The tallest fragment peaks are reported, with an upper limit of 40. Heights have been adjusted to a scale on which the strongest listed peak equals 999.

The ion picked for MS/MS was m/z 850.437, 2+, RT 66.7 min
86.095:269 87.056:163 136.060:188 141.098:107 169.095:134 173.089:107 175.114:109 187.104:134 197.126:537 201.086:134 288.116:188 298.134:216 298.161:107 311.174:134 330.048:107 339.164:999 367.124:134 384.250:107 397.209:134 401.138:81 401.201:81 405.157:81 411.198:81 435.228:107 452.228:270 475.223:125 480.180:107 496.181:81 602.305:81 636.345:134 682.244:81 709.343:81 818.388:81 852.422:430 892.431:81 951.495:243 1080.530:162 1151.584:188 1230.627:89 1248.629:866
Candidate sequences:
1. (-17.03)-QINLPAEVSEAIYNR | 0.99
Modifications: cyclisation to pyroglutamate on the N-terminus | Formula: C75H118N20O25 | Matched intensity: 77%
Matched peaks: [(175.114, "y1"), (452.228, "y3"), (636.345, "y5"), (852.422, "y7"), (951.495, "y8"), (1080.530, "y9"), (1151.584, "y10"), (339.164, "b3"), (1248.629, "b12"), (435.228, "b4-NH3"), (1230.627, "b12-H2O"), (197.126, "a2"), (311.174, "a3"), (169.095, "PA internal"), (173.089, "AE-CO internal"), (187.104, "VS internal"), (201.086, "AE internal"), (288.116, "SEA internal"), (298.134, "PAE internal"), (397.209, "PAEV internal"), (401.201, "SEAI internal"), (86.095, "imm L/I"), (87.056, "imm N")]

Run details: Protein cleavage by trypsin.